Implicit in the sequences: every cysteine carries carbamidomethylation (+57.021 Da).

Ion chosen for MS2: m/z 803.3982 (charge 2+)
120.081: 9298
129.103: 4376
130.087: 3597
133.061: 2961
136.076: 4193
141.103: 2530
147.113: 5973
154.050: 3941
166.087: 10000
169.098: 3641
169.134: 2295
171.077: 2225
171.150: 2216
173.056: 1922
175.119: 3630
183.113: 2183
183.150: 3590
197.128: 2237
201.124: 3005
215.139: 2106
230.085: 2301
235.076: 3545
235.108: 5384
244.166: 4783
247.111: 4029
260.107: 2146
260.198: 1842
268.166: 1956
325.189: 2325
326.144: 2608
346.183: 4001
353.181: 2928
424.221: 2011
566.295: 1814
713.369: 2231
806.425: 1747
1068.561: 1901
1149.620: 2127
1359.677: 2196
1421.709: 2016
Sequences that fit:
* VM[Oxidation]ETTTTLFSNFAK (confidence 90%)
Modified residues: oxidation on M2 | Theoretical neutral mass: 1604.7756 Da | Precursor mass error: +3.9 ppm | Share of listed intensity explained: 30% | Bonds covered: 4 of 13 | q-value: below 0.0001 | Protein's organism: Caenorhabditis elegans | Precursor neutral mass: 1604.782 Da | Residues the ladder does not order: V1-M2, E3-L8, S10-A13
Peak annotations:
  147.113 y(1)
  566.295 y(5)
  713.369 y(6)
  1359.677 y(12)
  247.111 b(2)
  129.103 y(1)-H2O
  130.087 y(1)-NH3
  201.124 y(2)-NH3
  183.113 b(2)-CH4SO
  120.081 immonium F

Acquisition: The study covers Caenorhabditis elegans and Homo sapiens. enzyme=trypsin. The mass spectrometer used was Q Exactive HF, with HCD as the fragmentation method.